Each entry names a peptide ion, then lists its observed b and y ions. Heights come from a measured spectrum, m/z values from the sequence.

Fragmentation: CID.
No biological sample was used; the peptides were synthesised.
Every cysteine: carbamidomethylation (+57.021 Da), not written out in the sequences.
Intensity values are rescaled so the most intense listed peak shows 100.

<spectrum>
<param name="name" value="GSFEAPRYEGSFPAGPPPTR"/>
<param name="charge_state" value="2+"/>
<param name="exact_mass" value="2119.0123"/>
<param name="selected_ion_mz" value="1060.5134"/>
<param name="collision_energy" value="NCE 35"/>
<x>373.219 421.172 470.272 492.209 567.325 589.262 624.346 695.383 745.363 766.386 792.436 814.913 850.431 874.407 908.426 914.952 922.934 939.505 973.458 988.487 1026.537 1037.469 1083.558 1094.490 1181.522 1212.601 1328.591 1375.664 1425.643 1496.680 1553.702 1650.755 1747.807 1945.908</x>
<intensity>2 2 2 1 6 2 10 1 5 4 25 15 100 2 4 3 2 14 2 10 5 24 42 2 6 10 12 19 2 9 22 1 1 2</intensity>
<assignment>"y3" "b4" "y4" "b5" "y5" "b6" "y6" "y7" "b7" "y14(2+)" "y8" "y15(2+)" "y16(2+)" "b17(2+)" "b8" "y17(2+)" "b18(2+)" "y9" "b19(2+)" "y18(2+)" "y10" "b9" "y11" "b10" "b11" "y12" "b12" "y13" "b13" "b14" "b15" "b16" "b17" "b19"</assignment>
</spectrum>

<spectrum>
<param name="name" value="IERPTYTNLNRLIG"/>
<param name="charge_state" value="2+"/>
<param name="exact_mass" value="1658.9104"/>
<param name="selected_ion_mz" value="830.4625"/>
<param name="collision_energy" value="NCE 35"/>
<x>399.235 400.243 458.309 488.248 544.790 572.352 582.822 597.336 601.812 631.349 679.862 685.436 709.399 736.404 760.399 773.920 792.946 799.478 861.446 900.526 975.489 1063.589 1088.573 1164.637 1202.616 1261.690 1358.718</x>
<intensity>23 4 2 1 3 5 2 3 3 2 52 8 100 22 6 4 18 44 5 10 11 8 11 4 7 89 1</intensity>
<assignment>"b3" "y7(2+)" "y4" "b8(2+)" "b9(2+)" "y5" "y10(2+)" "b5" "b10(2+)" "y11(2+)" "b11(2+)" "y6" "y12(2+)" "b12(2+)" "b6" "y13(2+)" "b13(2+)" "y7" "b7" "y8" "b8" "y9" "b9" "y10" "b10" "y11" "b11"</assignment>
</spectrum>

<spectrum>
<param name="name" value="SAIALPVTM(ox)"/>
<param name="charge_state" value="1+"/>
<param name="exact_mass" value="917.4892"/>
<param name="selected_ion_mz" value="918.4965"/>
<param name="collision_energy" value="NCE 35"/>
<x>267.101 343.198 456.282 463.222 553.334 576.306 647.343 652.403 753.451 760.427</x>
<intensity>4 2 6 100 2 14 6 10 12 3</intensity>
<assignment>"y2" "b4" "b5" "y4" "b6" "y5" "y6" "b7" "b8" "y7"</assignment>
</spectrum>

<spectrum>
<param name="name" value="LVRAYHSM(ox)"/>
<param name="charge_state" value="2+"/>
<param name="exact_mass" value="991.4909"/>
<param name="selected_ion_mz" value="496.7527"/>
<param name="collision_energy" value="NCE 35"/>
<x>166.053 213.160 253.085 369.261 370.714 390.144 414.230 440.298 553.208 603.361 624.245 740.420 780.346 827.452</x>
<intensity>8 1 40 7 35 16 86 10 4 25 14 100 7 21</intensity>
<assignment>"y1" "b2" "y2" "b3" "b6(2+)" "y3" "b7(2+)" "b4" "y4" "b5" "y5" "b6" "y6" "b7"</assignment>
</spectrum>

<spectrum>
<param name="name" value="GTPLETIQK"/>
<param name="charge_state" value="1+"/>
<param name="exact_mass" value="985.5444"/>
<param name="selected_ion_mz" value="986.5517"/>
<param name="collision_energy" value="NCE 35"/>
<x>388.255 489.303 498.256 599.304 618.346 712.388 731.430 828.483 840.446</x>
<intensity>9 35 6 12 15 18 3 100 13</intensity>
<assignment>"y3" "y4" "b5" "b6" "y5" "b7" "y6" "y7" "b8"</assignment>
</spectrum>